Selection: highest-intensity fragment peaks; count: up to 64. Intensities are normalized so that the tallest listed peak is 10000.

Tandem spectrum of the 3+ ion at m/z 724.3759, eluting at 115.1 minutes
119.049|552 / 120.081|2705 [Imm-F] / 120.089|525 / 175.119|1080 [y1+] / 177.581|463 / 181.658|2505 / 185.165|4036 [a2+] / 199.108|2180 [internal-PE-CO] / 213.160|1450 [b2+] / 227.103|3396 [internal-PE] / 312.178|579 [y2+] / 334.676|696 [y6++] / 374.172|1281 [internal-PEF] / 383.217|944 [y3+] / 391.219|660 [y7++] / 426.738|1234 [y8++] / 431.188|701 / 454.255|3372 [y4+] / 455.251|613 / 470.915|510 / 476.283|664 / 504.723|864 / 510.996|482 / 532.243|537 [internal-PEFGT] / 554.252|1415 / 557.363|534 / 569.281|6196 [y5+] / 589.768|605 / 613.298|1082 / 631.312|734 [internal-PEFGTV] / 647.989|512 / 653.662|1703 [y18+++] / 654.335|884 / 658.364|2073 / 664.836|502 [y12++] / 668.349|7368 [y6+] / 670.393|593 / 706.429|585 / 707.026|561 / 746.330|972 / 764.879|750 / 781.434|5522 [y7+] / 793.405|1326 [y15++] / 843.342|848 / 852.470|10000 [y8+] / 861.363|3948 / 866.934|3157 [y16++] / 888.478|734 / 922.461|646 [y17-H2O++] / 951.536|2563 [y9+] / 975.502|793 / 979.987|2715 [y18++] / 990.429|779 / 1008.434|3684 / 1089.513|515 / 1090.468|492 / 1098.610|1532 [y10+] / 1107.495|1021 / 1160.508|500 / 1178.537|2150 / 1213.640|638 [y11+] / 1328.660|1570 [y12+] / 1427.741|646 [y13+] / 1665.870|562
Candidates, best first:
1) VLPEFGTVDDFVALVDAAHR: near certain
Formula: C99H151N25O30
Theoretical neutral mass: 2170.1059 Da
Precursor mass error: +0.0 ppm
Bond coverage: 16 of 19
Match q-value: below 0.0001
Source protein: Trehalose synthase/amylase TreS (treS, P9WQ19)
Protein positions: 109-128
Taxon: Mycobacterium tuberculosis
Measured neutral mass: 2170.106 Da

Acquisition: The biological source of the sample is Mycobacterium tuberculosis H37Rv. Proteins were proteolysed with trypsin. Acquired on Orbitrap Eclipse.